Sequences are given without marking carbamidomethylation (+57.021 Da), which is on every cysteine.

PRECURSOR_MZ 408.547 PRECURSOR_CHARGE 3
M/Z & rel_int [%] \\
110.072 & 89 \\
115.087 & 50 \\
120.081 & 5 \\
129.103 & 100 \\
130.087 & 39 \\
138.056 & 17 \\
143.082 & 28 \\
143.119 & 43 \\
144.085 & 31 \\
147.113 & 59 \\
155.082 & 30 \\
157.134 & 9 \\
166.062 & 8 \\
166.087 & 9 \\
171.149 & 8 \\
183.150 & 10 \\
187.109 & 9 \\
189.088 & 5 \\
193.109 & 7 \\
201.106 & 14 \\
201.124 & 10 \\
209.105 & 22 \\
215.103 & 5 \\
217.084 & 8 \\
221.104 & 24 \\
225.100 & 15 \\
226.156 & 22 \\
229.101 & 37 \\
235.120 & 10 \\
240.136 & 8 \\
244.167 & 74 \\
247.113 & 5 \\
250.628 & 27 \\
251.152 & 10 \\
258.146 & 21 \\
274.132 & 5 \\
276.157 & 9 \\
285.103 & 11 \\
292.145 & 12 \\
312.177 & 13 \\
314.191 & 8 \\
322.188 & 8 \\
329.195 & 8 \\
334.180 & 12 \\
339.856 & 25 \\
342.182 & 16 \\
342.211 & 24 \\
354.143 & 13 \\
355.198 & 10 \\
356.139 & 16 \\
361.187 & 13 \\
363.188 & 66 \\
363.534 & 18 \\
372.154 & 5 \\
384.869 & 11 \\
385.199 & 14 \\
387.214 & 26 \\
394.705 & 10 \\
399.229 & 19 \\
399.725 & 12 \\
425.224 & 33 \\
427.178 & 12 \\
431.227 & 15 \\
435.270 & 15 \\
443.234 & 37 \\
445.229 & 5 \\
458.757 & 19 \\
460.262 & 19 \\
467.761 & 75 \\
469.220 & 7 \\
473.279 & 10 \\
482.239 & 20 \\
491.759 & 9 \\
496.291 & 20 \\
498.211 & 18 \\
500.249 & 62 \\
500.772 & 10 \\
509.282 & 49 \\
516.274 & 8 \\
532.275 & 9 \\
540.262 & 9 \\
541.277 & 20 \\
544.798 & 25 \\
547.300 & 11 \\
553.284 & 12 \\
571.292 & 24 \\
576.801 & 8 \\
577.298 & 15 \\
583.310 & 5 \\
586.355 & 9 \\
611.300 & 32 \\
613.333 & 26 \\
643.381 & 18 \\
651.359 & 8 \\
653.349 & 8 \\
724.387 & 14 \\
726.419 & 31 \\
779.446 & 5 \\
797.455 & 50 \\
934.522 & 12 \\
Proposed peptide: AAM(ox)HALLHSEK (99%)
Elemental formula: C52H86N16O16S; Explained intensity: 59%; Backbone bonds with an ion: 10 of 10; Protein's organism: Homo sapiens; Order taken from the database: none
Annotated peaks: H immonium at 110.072 | a2 at 115.087 | y1-H2O at 129.103 | y1-NH3 at 130.087 | b2 at 143.082 | y1 at 147.113 | internal SE-CO at 189.088 | internal HA at 209.105 | internal SE at 217.084 | internal HS at 225.100 | y4^2 at 250.628 | internal LH at 251.152 | y2-H2O at 258.146 | y2 at 276.157 | internal M(ox)H at 285.103 | y8^3 at 312.177 | internal HAL at 322.188 | internal HSE at 354.143 | y6-NH3^2 at 355.198 | internal AM(ox)H at 356.139 | y9^3 at 361.187 | y3 at 363.188 | y10^3 at 384.869 | p-CH4SO^3 at 387.214 | y7^2 at 399.229 | b4 at 427.178 | b8^2 at 431.227 | internal HALL at 435.270 | y8-H2O^2 at 458.757 | y8^2 at 467.761 | y4-H2O at 482.239 | b5 at 498.211 | y4 at 500.249 | y9-CH4SO^2 at 509.282 | y9-H2O^2 at 532.275 | y9^2 at 541.277 | y10-CH4SO^2 at 544.798 | b6-CH4SO at 547.300 | y10^2 at 576.801 | b6 at 611.300 | y5 at 613.333 | b7 at 724.387 | y6 at 726.419 | y7-H2O at 779.446 | y7 at 797.455 | y8 at 934.522

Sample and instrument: The sample derives from Homo sapiens. Peptides were fragmented with HCD.